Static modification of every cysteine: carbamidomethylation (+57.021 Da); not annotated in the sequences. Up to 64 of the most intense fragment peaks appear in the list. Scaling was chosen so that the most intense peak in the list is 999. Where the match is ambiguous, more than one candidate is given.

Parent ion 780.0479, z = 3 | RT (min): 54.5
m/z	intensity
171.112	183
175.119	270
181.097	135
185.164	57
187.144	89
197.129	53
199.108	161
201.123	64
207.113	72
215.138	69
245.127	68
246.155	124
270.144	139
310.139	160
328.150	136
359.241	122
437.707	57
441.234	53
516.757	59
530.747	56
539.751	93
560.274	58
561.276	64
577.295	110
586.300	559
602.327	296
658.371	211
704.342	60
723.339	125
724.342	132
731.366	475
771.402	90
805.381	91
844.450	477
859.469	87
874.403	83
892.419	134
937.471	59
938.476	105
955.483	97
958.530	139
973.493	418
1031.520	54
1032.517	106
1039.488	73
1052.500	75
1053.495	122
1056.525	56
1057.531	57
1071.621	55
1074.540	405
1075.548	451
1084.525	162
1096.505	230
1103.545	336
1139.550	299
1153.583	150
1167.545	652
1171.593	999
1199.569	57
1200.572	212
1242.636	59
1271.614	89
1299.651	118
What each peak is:
| m/z | ion |
|---|---|
| 175.119 | y1 +R |
| 246.155 | y2 +A |
| 359.241 | y3 +L |
| 602.327 | y5 +NE |
| 731.366 | y6 +E |
| 844.450 | y7 +L |
| 973.493 | y8 +E |
| 1074.540 | y9 +T |
| 1171.593 | y10 +P |
| 586.300 | y10(2+) |
| 1242.636 | y11 +A |
| 1299.651 | y12 +G |
| 215.138 | b2 +TL |
| 704.342 | b6 |
| 805.381 | b7 +T |
| 892.419 | b8 +S |
| 1039.488 | b9 +F |
| 1096.505 | b10 +G |
| 1167.545 | b11 +A |
| 955.483 | y8-18 |
| 1056.525 | y9-18 |
| 1153.583 | y10-18 |
| 577.295 | y10-18(2+) |
| 1053.495 | y19-18(2+) |
| 197.129 | b2-18 |
| 874.403 | b8-18 |
| 437.707 | b8-18(2+) |
| 539.751 | b10-18(2+) |
| 1103.545 | b11-64 |
| 187.144 | a2 |
| 1139.550 | a11 |
| 171.112 | internal PT-28 |
| 181.097 | internal PT-18 |
| 199.108 | internal PT |
| 270.144 | internal APT |
| 310.139 | internal PTE-18 |
| 328.150 | internal PTE |
| 441.234 | internal PTEL |
| 1057.531 | y9-18 isotope |
| 1075.548 | y9 isotope |
Candidates:
1) TLREM(+15.99)GTSFGAPTELENELAR - secure, 99%
Theoretical neutral mass: 2337.1271 Da | Precursor mass error: -2.2 ppm | Cleavages seen: 15 of 20 | Residues whose order the peaks leave open: T1-L2, R3-G6, N17-E18

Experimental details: The analysed material came from Moorella thermoacetica ATCC 39073. Recorded for this sample: strain: ATCC 39073; material: spores; treatment: sporulation at 55 °C; medium: meat liver agar; extract: total spore protein extract. The digestion used trypsin. The spectra come from Exactive Plus, and fragmentation was by HCD.